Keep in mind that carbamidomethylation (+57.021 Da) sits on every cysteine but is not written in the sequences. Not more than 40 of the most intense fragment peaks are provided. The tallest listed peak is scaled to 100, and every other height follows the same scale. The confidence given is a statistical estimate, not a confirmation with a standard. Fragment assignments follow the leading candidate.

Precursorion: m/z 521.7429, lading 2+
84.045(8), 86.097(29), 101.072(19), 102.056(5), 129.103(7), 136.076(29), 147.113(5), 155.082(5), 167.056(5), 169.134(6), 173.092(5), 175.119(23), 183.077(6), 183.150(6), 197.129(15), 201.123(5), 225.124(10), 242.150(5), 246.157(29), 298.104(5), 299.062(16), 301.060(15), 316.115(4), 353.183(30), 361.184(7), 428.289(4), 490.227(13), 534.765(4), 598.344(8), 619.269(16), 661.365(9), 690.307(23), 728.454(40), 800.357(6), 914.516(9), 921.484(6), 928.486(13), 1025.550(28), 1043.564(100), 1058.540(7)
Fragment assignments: a1 84.045; imm L/I 86.097; imm Q 101.072; imm E 102.056; y1 175.119; a2 197.129; b2 225.124; y2 246.157; int(EDA-H2O) 298.104; int(EDA) 316.115; b3 353.183; y3 361.184; y4 490.227; y5 619.269; y6 690.307; y7-H2O 800.357
Possible peptides:
  (pyro)-QLQAEEDAR [99%]
Modified residues: cyclisation to pyroglutamate on the N-terminus | Bond coverage: 7 of 8 | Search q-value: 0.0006 | From protein: WW domain-containing protein (SMACR_02378, A0A8S8ZMV2)

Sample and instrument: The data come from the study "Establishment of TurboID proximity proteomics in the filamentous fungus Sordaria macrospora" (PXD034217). Sample: Sordaria macrospora. Conditions of this sample: material: mycelium; medium: Sordaria Westergaard's medium with 50 nM biotin and 40 mg/L arginine; time: 4 days growth; treatment: biotin boost 10 µM, 30 min; extract: biotin affinity purification (Strep-Tactin). For digestion, trypsin was used. Note that the instrument was Q Exactive HF. Fragment m/z values are singly charged equivalents where a charge could be assigned, and as recorded otherwise.